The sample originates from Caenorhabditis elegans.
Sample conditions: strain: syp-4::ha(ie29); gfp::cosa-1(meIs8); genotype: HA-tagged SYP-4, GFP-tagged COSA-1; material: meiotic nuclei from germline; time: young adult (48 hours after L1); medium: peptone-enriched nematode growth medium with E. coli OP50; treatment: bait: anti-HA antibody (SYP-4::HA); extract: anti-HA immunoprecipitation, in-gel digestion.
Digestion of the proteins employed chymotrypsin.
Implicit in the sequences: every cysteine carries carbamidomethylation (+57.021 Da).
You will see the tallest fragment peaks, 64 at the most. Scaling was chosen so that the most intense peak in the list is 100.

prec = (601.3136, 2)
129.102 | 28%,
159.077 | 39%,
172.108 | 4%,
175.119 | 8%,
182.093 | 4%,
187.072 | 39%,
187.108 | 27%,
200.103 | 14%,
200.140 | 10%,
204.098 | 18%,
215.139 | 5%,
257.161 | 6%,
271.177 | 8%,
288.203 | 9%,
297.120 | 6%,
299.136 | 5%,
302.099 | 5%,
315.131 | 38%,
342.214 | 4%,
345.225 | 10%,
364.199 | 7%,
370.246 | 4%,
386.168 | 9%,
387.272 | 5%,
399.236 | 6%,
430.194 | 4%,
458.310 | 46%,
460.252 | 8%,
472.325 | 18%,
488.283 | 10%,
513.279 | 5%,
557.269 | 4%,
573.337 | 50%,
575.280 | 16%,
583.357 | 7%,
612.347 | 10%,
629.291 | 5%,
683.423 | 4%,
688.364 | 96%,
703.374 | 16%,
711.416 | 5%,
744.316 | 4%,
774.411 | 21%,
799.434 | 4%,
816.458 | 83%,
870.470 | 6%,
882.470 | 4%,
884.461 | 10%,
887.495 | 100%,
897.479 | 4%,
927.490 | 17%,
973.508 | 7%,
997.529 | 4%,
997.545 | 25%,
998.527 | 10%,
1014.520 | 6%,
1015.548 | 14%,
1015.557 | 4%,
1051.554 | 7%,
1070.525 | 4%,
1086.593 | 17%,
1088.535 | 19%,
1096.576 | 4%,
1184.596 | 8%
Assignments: a(2) = 159.077, int AQ-CO = 172.108, b(2) = 187.072, int AQ = 200.103, int AK = 200.140, y(2)-NH3 = 271.177, y(2) = 288.203, b(3)-H2O = 297.120, int DDA = 302.099, b(3) = 315.131, y(3)-NH3 = 370.246, b(4) = 386.168, y(3) = 387.272, int AQAK = 399.236, int AKDD = 430.194, y(4) = 458.310, y(5) = 573.337, b(6) = 629.291, y(6) = 688.364, b(7) = 744.316, y(7)-NH3 = 799.434, y(7) = 816.458, y(8)-NH3 = 870.470, y(8) = 887.495, y(9)-H2O = 997.545, y(9)-NH3 = 998.527, y(9) = 1015.557, b(10) = 1070.525, y(10) = 1086.593
Leading candidate: DAQAKDDAVRL
Match probability: 0.99
PTMs: none
Elemental formula: C49H84N16O19
Calculated mass: 1200.6099 Da
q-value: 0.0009
Protein match: Annexin (nex-1, G5EEA8)
Taxon: Caenorhabditis elegans
Measured neutral mass: 1200.613 Da
Specificity: one end was not made by the enzyme